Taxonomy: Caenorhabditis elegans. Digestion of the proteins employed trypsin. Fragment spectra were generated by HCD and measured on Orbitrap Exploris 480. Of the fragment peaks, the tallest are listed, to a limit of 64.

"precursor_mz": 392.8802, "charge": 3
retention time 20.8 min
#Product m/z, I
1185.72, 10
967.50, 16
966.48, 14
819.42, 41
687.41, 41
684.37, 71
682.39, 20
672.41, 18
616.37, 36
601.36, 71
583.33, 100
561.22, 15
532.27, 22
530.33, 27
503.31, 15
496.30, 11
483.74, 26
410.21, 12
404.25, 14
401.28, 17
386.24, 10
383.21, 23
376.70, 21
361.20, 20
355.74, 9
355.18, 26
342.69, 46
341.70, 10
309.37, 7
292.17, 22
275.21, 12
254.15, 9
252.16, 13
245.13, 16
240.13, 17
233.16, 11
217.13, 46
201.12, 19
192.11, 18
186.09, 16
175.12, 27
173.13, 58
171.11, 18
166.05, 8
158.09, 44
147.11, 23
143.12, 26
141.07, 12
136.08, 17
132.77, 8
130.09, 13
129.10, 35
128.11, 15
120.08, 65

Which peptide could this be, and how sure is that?
IPFGGSDVEKK
Conf.: firm
Next best: -

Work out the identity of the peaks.
147.11 y1 +K, 275.21 y2 +K, 404.25 y3 +E, 503.31 y4 +V, 252.16 y4++, 819.42 y8, 410.21 y8++, 966.48 y9 +F, 483.74 y9++, 532.27 y10++ +P, 355.18 y10+++, 129.10 y1-H2O, 130.09 y1-NH3, 386.24 y3-H2O, 120.08 imm. F